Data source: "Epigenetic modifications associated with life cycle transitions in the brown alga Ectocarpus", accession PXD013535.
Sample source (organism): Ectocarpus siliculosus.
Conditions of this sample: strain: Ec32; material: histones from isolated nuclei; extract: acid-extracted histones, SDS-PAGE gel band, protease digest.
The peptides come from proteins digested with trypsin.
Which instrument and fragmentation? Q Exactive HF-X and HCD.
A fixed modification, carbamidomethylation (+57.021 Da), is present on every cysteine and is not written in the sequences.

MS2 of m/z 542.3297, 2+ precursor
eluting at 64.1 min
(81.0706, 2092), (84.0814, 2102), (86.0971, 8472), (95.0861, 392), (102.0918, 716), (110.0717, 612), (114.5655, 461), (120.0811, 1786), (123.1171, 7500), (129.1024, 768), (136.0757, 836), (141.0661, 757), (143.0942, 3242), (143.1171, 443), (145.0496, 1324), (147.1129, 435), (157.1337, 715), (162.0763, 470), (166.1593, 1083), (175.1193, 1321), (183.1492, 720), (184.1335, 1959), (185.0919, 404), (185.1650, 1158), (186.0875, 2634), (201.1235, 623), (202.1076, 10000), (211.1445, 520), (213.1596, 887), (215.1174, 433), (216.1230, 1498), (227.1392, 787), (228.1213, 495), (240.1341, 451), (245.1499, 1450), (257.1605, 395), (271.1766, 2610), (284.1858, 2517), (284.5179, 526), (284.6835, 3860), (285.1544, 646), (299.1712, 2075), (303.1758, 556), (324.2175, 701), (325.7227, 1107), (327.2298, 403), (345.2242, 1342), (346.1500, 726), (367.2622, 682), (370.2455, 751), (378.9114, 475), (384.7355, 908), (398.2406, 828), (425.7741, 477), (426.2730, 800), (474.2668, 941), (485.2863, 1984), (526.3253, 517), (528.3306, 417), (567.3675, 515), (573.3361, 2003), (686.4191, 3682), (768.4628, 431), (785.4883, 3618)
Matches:
- GGAIVLVEGLR: 99%
Modifications: none
Chemical formula: C48H86N14O14
Intensity explained: 33%
Bonds covered: 7 of 10
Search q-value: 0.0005
Organism: Ectocarpus siliculosus
Measured neutral mass: 1082.645 Da
Peak assignments:
(81.0706, 2092) <unassigned>, (84.0814, 2102) <unassigned>, (86.0971, 8472) <Imm-L/I>, (95.0861, 392) <unassigned>, (102.0918, 716) <unassigned>, (110.0717, 612) <unassigned>, (114.5655, 461) <unassigned>, (120.0811, 1786) <unassigned>, (123.1171, 7500) <unassigned>, (129.1024, 768) <unassigned>, (136.0757, 836) <unassigned>, (141.0661, 757) <unassigned>, (143.0942, 3242) <unassigned>, (143.1171, 443) <unassigned>, (145.0496, 1324) <unassigned>, (147.1129, 435) <unassigned>, (157.1337, 715) <unassigned>, (162.0763, 470) <unassigned>, (166.1593, 1083) <unassigned>, (175.1193, 1321) <y1>, (183.1492, 720) <unassigned>, (184.1335, 1959) <unassigned>, (185.0919, 404) <unassigned>, (185.1650, 1158) <unassigned>, (186.0875, 2634) <b3>, (201.1235, 623) <unassigned>, (202.1076, 10000) <unassigned>, (211.1445, 520) <unassigned>, (213.1596, 887) <unassigned>, (215.1174, 433) <unassigned>, (216.1230, 1498) <unassigned>, (227.1392, 787) <unassigned>, (228.1213, 495) <unassigned>, (240.1341, 451) <unassigned>, (245.1499, 1450) <unassigned>, (257.1605, 395) <unassigned>, (271.1766, 2610) <y2-NH3>, (284.1858, 2517) <unassigned>, (284.5179, 526) <unassigned>, (284.6835, 3860) <unassigned>, (285.1544, 646) <unassigned>, (299.1712, 2075) <b4>, (303.1758, 556) <unassigned>, (324.2175, 701) <unassigned>, (325.7227, 1107) <unassigned>, (327.2298, 403) <unassigned>, (345.2242, 1342) <y3>, (346.1500, 726) <unassigned>, (367.2622, 682) <unassigned>, (370.2455, 751) <a5>, (378.9114, 475) <unassigned>, (384.7355, 908) <y7-NH3++>, (398.2406, 828) <b5>, (425.7741, 477) <unassigned>, (426.2730, 800) <unassigned>, (474.2668, 941) <y4>, (485.2863, 1984) <unassigned>, (526.3253, 517) <unassigned>, (528.3306, 417) <unassigned>, (567.3675, 515) <unassigned>, (573.3361, 2003) <y5>, (686.4191, 3682) <y6>, (768.4628, 431) <y7-NH3>, (785.4883, 3618) <y7>